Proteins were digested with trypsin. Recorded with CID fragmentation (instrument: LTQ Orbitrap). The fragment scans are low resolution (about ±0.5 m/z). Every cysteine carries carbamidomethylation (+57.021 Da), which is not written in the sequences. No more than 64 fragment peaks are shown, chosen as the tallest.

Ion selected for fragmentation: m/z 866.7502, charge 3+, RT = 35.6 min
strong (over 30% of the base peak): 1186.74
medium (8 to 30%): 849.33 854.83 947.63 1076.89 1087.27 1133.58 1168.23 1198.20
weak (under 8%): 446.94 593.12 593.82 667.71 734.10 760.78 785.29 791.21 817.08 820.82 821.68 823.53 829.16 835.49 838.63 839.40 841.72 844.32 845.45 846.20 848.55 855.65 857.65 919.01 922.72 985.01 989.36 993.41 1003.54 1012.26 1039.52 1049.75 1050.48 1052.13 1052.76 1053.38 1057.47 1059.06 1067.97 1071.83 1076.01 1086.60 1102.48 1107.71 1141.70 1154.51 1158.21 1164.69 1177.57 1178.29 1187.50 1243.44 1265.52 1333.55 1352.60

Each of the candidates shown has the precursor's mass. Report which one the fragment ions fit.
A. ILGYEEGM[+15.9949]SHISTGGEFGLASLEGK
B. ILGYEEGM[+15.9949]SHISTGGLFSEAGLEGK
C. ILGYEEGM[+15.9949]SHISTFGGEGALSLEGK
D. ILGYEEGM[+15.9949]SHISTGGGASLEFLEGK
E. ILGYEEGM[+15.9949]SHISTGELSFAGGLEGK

Choose D, ILGYEEGM[+15.9949]SHISTGGGASLEFLEGK.

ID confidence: 99%
Peak assignments: {"835.49": "y7", "845.45": "y17++", "919.01": "y18++", "947.63": "y19++", "1012.26": "y20++", "1050.48": "y10", "1076.89": "y21++ or b21++", "1107.71": "y11", "1133.58": "b10 or b22++", "1158.21": "y22++", "1164.69": "y12", "1186.74": "y23++", "1198.20": "b23++", "1333.55": "b12", "1352.60": "y14"}